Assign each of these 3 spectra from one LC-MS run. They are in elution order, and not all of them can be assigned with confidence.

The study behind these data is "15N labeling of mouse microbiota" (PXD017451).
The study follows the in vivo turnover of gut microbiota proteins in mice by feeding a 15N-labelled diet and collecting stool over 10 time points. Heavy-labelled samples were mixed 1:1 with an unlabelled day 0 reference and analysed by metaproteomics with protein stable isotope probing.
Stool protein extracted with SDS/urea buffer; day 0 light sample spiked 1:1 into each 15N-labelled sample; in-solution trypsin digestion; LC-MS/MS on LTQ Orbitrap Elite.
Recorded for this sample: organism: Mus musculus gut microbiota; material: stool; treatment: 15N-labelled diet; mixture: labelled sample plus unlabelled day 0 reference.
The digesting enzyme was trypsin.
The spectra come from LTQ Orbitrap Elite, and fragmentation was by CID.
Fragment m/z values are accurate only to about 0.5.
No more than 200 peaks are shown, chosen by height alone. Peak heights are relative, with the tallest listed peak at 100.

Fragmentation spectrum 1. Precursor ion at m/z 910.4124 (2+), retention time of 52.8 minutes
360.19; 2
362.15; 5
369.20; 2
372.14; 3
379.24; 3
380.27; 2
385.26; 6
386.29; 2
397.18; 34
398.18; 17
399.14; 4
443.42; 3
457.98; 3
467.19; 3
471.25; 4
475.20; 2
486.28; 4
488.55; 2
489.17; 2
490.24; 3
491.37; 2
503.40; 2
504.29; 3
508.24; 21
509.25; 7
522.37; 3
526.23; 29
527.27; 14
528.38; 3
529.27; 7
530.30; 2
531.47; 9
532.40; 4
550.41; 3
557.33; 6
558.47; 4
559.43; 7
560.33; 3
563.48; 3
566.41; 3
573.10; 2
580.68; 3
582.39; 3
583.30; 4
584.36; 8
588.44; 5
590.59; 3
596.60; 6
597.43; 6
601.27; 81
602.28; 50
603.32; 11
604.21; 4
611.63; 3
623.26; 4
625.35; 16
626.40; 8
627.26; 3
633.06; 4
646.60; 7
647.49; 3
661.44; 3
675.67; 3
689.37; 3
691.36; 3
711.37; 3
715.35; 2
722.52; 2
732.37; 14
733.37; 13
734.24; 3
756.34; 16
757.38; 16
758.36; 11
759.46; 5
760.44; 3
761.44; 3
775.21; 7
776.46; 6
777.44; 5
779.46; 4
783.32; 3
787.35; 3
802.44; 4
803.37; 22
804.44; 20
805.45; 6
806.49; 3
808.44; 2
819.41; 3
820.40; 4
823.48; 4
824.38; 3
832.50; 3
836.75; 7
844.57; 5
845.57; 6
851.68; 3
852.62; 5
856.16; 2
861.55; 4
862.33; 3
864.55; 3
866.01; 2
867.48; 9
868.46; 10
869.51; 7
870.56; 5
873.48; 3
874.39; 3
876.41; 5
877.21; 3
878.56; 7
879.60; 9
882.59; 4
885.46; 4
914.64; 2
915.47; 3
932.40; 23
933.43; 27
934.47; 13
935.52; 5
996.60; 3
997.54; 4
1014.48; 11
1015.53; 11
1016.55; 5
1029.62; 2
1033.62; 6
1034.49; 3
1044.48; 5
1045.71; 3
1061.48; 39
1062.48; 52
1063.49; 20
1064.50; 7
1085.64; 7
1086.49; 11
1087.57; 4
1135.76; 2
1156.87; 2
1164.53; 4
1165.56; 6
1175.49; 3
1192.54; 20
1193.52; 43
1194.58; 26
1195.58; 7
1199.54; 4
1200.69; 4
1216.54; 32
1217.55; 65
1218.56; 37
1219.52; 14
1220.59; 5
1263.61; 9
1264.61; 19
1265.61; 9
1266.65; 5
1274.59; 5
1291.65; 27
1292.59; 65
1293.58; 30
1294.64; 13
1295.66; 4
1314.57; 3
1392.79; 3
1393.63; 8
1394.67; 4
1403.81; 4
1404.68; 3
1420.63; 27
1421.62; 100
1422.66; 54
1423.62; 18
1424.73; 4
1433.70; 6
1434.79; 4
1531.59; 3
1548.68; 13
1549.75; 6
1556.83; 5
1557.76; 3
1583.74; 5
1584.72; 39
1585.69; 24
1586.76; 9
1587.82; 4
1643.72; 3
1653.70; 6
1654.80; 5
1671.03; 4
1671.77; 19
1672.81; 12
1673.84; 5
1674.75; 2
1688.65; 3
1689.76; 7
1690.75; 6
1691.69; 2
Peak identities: 397.18 y3, 757.38 y6, 1015.53 y8, 508.24 y8^2+, 1086.49 y9, 1217.55 y10, 1548.68 y13, 385.26 b3, 486.28 b4, 601.27 b5, 732.37 b6, 803.37 b7, 932.40 b8, 1061.48 b9, 531.47 b9^2+, 1421.62 b12, 1584.72 b13, 1671.77 b14, 379.24 y3-H2O, 868.46 y7-H2O, 1199.54 y10-H2O, 1314.57 y11-H2O, 1531.59 y13-NH3, 583.30 b5-H2O, 584.36 b5-NH3, 715.35 b6-NH3, 1044.48 b9-NH3, 1653.70 b14-H2O, 386.29 b3 M+1, 1016.55 y8 M+1, 1087.57 y9 M+1, 1200.69 y10-H2O M+1, 1218.56 y10 M+1, 1422.66 b12 M+1, 1549.75 y13 M+1, 1585.69 b13 M+1, 1654.80 b14-H2O M+1, 1672.81 b14 M+1
Match: IRDTDMAEEM(ox)VNYSK with an M+2 precursor (0.50) / IRDTDMADEM(ox)VQYSK with an M+2 precursor (0.30)
The fragments do not clearly separate these candidates.

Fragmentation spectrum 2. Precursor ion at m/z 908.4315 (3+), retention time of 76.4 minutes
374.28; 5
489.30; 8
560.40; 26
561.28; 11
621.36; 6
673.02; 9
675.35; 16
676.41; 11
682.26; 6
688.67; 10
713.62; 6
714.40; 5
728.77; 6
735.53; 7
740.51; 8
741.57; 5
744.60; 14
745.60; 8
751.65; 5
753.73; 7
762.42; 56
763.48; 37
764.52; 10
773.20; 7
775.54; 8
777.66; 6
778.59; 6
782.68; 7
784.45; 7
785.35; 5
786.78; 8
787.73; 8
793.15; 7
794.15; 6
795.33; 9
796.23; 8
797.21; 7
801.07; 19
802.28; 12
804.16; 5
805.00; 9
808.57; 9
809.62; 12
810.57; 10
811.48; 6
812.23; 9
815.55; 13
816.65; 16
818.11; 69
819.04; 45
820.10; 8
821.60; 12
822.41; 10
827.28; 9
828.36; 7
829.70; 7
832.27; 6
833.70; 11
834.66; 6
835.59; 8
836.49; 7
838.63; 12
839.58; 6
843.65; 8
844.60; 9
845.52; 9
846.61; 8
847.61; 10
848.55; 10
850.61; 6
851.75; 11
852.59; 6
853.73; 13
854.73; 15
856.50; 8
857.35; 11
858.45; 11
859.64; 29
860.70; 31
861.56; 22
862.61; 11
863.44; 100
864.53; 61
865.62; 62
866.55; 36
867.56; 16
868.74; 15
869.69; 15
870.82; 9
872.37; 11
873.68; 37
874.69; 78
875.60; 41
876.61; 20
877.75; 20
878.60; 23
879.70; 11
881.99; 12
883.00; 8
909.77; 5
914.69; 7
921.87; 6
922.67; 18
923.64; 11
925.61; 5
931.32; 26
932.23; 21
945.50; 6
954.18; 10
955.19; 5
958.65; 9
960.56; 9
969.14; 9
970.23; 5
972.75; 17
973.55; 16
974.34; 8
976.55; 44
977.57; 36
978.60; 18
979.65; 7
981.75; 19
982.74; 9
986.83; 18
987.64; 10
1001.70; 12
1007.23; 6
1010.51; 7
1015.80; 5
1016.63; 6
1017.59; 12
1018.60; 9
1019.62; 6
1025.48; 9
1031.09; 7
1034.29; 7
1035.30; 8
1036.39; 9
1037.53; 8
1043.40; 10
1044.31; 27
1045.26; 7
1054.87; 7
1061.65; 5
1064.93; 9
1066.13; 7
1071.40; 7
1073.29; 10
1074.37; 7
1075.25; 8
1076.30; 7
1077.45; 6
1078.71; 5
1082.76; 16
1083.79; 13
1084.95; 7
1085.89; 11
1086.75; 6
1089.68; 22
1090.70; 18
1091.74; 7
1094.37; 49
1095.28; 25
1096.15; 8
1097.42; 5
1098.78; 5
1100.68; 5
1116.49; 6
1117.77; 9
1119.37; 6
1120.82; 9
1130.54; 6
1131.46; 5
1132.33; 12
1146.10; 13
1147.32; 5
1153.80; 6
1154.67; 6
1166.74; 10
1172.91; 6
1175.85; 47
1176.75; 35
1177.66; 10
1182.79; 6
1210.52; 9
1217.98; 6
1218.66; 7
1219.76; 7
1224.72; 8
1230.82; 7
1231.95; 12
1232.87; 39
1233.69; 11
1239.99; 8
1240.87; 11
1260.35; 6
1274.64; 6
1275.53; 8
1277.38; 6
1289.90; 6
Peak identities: 489.30 y4, 560.40 y5, 675.35 y6, 762.42 y7, 863.44 y8, 976.55 y9, 1089.68 y10, 1094.37 y19^2+, 1175.85 y20^2+, 374.28 b3, 1017.59 b8, 818.11 b13^2+, 874.69 b14^2+, 981.75 b16^2+, 1082.76 b18^2+, 865.62 b14-H2O^2+, 561.28 y5 M+1, 864.53 y8 M+1, 1018.60 b8 M+1, 1090.70 y10 M+1
Match: FLLYTNENPDNYQLITSDASNIR + a sodium ion in place of a proton (+21.982 Da) (site open) (0.90)

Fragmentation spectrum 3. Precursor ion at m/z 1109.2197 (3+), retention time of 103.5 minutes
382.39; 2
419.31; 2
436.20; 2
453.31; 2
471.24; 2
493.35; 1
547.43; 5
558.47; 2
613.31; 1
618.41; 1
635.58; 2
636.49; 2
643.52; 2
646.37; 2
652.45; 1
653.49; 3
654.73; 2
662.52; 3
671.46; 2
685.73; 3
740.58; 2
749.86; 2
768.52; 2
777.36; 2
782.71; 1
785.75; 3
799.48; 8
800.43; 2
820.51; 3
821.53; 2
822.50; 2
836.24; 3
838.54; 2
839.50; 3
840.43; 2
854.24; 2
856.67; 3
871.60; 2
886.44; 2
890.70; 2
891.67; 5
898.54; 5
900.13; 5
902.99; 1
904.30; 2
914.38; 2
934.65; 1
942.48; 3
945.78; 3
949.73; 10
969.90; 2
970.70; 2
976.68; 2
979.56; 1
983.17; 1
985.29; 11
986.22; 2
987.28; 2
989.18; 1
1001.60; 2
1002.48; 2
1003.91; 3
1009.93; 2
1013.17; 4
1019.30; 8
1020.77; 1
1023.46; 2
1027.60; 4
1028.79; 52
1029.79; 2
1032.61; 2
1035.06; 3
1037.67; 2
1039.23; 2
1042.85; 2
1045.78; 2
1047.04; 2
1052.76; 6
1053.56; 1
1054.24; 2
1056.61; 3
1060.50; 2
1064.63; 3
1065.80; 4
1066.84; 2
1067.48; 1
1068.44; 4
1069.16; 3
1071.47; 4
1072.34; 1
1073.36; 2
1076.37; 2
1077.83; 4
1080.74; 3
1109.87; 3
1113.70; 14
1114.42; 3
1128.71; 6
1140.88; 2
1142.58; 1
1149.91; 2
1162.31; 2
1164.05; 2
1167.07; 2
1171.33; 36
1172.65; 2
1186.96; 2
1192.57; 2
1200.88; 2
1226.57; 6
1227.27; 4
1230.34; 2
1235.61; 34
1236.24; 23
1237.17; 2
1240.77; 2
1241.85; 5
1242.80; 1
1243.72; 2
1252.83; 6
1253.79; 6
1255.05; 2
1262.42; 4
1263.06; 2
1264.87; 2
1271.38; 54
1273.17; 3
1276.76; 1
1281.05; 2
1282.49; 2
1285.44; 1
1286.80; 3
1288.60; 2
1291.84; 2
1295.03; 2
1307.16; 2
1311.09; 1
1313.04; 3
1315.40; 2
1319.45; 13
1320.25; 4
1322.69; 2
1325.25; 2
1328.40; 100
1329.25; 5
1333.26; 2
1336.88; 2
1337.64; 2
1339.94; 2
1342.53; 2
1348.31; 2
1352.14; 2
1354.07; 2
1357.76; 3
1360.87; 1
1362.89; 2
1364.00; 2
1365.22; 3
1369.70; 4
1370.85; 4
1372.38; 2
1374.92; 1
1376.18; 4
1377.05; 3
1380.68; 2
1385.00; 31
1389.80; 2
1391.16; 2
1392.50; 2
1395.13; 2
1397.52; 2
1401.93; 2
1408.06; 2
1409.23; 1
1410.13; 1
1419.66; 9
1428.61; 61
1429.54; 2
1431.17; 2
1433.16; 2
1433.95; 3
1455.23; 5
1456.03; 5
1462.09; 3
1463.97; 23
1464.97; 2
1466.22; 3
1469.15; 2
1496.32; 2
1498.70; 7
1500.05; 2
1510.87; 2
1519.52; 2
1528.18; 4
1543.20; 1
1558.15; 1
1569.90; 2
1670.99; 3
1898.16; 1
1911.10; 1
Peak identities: 547.43 y4, 799.48 y6, 898.54 y7, 1027.60 y8, 1128.71 y9, 1369.70 y12, 1498.70 y13, 1670.99 y15, 900.13 y16^2+, 949.73 y17^2+, 985.29 y18^2+, 1028.79 y19^2+, 1113.70 y21^2+, 1171.33 y22^2+, 1235.61 y23^2+, 1271.38 y24^2+, 1328.40 y25^2+, 1385.00 y26^2+, 1463.97 y28^2+, 1357.76 b14, 1319.45 y25-H2O^2+, 1019.30 y29^3+ or y19-H2O^2+, 1419.66 y27-NH3^2+ or y27-H2O^2+, 1428.61 b15 or y27^2+, 800.43 y6 M+1, 1370.85 y12 M+1
Match: GLTQASLNAQ(deam)DGISAVQTAEGALTEVHDMLQR (0.70) / GLTQASLNAQDGISAVQ(deam)TAEGALTEVHDMLQR (0.20)
Localization is not certain.